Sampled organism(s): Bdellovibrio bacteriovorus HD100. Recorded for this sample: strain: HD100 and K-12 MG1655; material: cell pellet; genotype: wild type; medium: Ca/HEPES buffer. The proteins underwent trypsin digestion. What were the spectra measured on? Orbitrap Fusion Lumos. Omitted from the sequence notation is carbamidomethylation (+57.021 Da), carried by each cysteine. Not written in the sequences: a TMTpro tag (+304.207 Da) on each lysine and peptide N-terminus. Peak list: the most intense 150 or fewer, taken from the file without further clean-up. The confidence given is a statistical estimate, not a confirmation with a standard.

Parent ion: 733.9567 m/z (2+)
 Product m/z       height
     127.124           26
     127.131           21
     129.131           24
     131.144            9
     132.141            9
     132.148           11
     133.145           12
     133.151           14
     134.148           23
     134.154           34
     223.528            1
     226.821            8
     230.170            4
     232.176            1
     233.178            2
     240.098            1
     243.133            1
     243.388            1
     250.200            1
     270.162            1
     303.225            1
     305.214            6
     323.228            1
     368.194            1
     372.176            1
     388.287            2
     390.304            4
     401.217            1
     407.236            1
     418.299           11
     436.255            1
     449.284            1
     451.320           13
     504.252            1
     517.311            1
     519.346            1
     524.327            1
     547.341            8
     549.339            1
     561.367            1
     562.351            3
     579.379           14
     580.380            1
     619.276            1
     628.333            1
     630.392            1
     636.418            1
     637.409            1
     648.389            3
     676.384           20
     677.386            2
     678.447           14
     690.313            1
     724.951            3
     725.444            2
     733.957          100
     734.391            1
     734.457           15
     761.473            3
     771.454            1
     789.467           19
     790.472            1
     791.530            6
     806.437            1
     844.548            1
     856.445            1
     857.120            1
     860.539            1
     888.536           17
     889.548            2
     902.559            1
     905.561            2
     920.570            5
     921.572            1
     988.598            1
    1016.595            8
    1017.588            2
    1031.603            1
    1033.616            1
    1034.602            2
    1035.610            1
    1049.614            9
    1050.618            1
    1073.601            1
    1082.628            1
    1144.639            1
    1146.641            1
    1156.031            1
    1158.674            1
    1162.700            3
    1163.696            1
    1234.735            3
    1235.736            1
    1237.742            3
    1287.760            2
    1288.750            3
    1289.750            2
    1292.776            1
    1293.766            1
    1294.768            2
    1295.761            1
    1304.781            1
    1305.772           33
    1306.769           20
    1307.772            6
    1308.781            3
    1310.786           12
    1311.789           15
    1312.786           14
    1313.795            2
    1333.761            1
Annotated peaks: 451.320 [y(1)+ +K]; 579.379 [y(2)+ +Q]; 678.447 [y(3)+ +V]; 791.530 [y(4)+ +I]; 920.570 [y(5)+ +E]; 1049.614 [y(6)+ +E]; 418.299 [b(1)+ +L]; 547.341 [b(2)+ +E]; 676.384 [b(3)+ +E]; 789.467 [b(4)+ +I]; 888.536 [b(5)+ +V]; 1016.595 [b(6)+ +Q]; 561.367 [y(2)-H2O+]; 562.351 [y(2)-NH3+]; 902.559 [y(5)-H2O+]; 1031.603 [y(6)-H2O+]; 771.454 [b(4)-H2O+]; 390.304 [a(1)+]; 519.346 [a(2)+]; 648.389 [a(3)+]; 761.473 [a(4)+]; 860.539 [a(5)+]; 988.598 [a(6)+]; 724.951 [p-H2O++]; 733.957 [p++]; 243.133 [internal-EI]; 372.176 [internal-EEI]; 305.214 [intact tag]; 127.124 [tag reporter]; 127.131 [tag reporter]; 129.131 [tag reporter]; 131.144 [tag reporter]; 132.141 [tag reporter]; 132.148 [tag reporter]; 133.145 [tag reporter]; 133.151 [tag reporter]; 134.148 [tag reporter]; 134.154 [tag reporter]; 580.380 [y(2)+ isotope]; 677.386 [b(3)+ isotope]; 734.457 [p++ isotope]; 790.472 [b(4)+ isotope]; 921.572 [y(5)+ isotope]; 1050.618 [y(6)+ isotope]
Best match: LEEIVQK (very high, 99%)
Mods: only the fixed ones; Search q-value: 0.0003; From protein: Exodeoxyribonuclease 7 small subunit (xseB, Q6MR96); Organism: Bdellovibrio bacteriovorus; Precursor neutral mass: 1465.899 Da